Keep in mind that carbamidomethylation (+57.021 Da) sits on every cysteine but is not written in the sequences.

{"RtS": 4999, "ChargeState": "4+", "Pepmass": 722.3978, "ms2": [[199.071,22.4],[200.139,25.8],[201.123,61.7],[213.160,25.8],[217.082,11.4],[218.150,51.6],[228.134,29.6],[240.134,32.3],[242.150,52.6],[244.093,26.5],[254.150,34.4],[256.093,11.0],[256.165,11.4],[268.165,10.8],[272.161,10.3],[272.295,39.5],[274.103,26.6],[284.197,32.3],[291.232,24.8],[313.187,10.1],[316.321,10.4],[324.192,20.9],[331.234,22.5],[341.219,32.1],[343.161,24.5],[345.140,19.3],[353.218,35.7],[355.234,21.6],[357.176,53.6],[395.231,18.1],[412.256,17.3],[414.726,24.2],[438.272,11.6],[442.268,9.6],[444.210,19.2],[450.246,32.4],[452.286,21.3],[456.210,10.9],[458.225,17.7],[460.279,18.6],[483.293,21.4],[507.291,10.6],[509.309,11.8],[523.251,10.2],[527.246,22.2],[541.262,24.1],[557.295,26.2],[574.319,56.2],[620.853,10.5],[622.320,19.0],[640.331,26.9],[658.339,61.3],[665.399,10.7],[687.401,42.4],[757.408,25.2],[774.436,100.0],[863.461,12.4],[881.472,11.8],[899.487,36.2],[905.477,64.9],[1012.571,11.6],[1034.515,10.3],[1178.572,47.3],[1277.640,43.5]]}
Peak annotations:
218.150 → y2
331.234 → y3
460.279 → y4
574.319 → y5
687.401 → y6
774.436 → y7
905.477 → y8
1034.515 → y9
1178.572 → y11
1277.640 → y12
201.123 → b2
658.339 → b7
757.408 → b8
899.487 → b10
1012.571 → b11
200.139 → y2-H2O
442.268 → y4-H2O
557.295 → y5-NH3
456.210 → b5-H2O
527.246 → b6-H2O
640.331 → b7-H2O
881.472 → b10-H2O
199.071 → int SE-H2O
213.160 → int IV
217.082 → int SE
228.134 → int QV
242.150 → int LQ
244.093 → int NE
254.150 → int LAS-H2O
256.093 → int TGD-H2O
256.165 → int AAL
272.161 → int LAS
274.103 → int TGD
284.197 → int AIV
313.187 → int ALQ
341.219 → int LQV
345.140 → int TGDA
355.234 → int AIVA
357.176 → int LNE
412.256 → int ALQV
444.210 → int SLNE
Plausible peptides:
- VTTGDAIVAALQVLASVVGSEMSLNELAK (almost certain)
PTMs: none
Theoretical neutral mass: 2885.5420 Da
Bond coverage: 15 of 28
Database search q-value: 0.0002
Protein: Phosphoglucosamine mutase (glmM, A0A289G9L4)
Taxon: Vibrio anguillarum
Order not fixed by the main ion series: V1-T2, T3-I7, Q12-V17, G19-S20, A28-K29

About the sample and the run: The analysed material came from Vibrio anguillarum. For digestion, trypsin was used. The instrument in this experiment was Q Exactive; ions were fragmented by HCD.